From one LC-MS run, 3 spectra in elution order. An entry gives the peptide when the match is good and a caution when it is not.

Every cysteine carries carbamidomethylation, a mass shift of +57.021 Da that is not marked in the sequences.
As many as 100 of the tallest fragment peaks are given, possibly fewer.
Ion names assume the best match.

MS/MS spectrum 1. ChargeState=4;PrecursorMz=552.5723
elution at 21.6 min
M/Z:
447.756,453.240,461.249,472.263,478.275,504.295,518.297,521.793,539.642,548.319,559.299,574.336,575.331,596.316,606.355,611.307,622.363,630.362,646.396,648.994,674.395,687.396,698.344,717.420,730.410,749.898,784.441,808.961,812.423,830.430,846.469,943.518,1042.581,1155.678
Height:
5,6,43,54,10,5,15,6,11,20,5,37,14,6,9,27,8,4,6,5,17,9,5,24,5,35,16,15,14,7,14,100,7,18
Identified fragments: nothing assigned
Best hit: unidentified
Observed mass: 2206.260 Da

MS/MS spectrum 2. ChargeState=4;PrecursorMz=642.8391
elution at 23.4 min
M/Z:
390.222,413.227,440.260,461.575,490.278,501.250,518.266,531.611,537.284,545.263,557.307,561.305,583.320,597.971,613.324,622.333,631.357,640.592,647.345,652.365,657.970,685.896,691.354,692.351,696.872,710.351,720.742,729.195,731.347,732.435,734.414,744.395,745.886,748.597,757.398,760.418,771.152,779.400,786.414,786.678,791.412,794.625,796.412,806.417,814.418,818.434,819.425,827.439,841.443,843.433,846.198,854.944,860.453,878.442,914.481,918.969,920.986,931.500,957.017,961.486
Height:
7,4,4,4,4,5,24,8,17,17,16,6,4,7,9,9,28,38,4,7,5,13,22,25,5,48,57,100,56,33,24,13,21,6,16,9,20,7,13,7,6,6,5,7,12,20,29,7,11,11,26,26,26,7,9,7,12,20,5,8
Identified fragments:
mz,ion
501.25,y4-NH3
518.27,y4
545.26,b5
631.36,y5
745.89,b13++
819.43,b14++
843.43,y7-NH3
854.94,b15++
860.45,y7
914.48,y8-NH3
918.97,b16++
931.50,y8
Best hit: RSVSDADIRKYQAFAQTLQQSR
Conf.: 90%
Error: +2.7 ppm
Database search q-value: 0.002
Observed mass: 2567.327 Da
Order not shown by the fragments: R1-D5, A6-A13, Q19-R22

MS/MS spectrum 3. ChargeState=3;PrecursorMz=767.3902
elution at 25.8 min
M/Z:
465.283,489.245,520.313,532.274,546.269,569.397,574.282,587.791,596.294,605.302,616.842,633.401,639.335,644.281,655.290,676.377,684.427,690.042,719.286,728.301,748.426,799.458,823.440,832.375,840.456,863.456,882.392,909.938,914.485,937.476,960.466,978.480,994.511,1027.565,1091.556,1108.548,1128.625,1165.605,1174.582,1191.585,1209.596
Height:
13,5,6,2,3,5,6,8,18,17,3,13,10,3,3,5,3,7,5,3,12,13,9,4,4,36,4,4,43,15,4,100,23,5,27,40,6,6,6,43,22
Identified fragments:
mz,ion
465.28,b4
489.25,y8++
520.31,y4
546.27,b10-NH3++
569.40,y5-CH4SO
596.29,b11-H2O++
605.30,b11++
633.40,y5
676.38,b6
684.43,y6-CH4SO
748.43,y6
823.44,b7
937.48,b8
960.47,y8-NH3
994.51,b9
1108.55,b10
1174.58,y10-NH3
1191.59,b11-H2O
1209.60,b11
Best hit: IITHPNFNGNTLDNDIM(ox)LIK with an M+1 precursor
Conf.: 90%
Observed mass: 2299.149 Da (M+1 peak)
Order not shown by the fragments: I1-H4, P5-N6, D13-N14, M17-K20

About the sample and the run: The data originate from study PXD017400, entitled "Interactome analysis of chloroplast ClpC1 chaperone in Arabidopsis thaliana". Sample source (organism): Arabidopsis thaliana. In vivo substrate trapping of the chloroplast chaperone CLPC1 in Arabidopsis thaliana. Rosette leaf extracts from plants expressing STREPII-tagged CLPC1 wild type or a Walker B trap mutant were affinity purified and analysed by gel-slice LC-MS/MS to find enriched interactors. The sample: material: rosette leaf, StrepTactin affinity eluate. Enzyme: trypsin. Data were collected on Q Exactive.